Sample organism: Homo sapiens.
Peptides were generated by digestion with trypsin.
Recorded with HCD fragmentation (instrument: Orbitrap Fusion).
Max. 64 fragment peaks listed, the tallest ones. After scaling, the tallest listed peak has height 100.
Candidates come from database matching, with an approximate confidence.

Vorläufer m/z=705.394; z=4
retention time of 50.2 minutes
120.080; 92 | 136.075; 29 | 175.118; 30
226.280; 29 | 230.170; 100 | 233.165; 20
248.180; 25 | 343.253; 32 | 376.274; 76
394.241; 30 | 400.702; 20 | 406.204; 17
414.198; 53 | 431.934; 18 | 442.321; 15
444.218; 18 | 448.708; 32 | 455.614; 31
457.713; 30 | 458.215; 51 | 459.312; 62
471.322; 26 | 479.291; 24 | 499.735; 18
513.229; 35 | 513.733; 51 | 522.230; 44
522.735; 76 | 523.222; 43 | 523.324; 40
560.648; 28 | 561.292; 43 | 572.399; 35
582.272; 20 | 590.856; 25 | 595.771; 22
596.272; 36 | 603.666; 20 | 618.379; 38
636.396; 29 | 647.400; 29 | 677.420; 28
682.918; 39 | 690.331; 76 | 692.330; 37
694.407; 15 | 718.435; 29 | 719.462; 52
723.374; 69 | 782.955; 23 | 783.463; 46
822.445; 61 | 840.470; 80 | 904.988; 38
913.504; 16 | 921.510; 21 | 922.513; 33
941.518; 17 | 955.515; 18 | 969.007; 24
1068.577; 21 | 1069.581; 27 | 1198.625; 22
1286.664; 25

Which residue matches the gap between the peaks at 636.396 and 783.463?
A residue mass of 147.068, that of phenylalanine (F), matches the observed gap of 147.067.

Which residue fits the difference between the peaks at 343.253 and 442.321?
The peaks are 99.068 apart, matching valine (V) with residue mass 99.068.

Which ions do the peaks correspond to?
376.274 is y1 +K[+229.1629]; 636.396 is y3 +LM[+15.9949]; 783.463 is y4 +F; 343.253 is b1 +[+229.1629]-L; 442.321 is b2 +V; 694.407 is b4 +HD; 590.856 is b6^2+ +K[+229.1629]E; 394.241 is b6^3+; 647.400 is b7^2+ +L; 431.934 is b7^3+; 682.918 is b8^2+ +A; 455.614 is b8^3+; 718.435 is b9^2+ +A; 479.291 is b9^3+; 782.955 is b10^2+ +E; 840.470 is b11^2+ +D; 560.648 is b11^3+; 904.988 is b12^2+ +E; 603.666 is b12^3+; 459.312 is y2-CH4SO; 572.399 is y3-CH4SO; 618.379 is y3-H2O; 719.462 is y4-CH4SO; 120.080 is immonium F; 230.170 is whole tag

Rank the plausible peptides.
#1 [+229.1629]-LVHDK[+229.1629]ELAAEDEQVFLM[+15.9949]K[+229.1629] (very strong, 99%)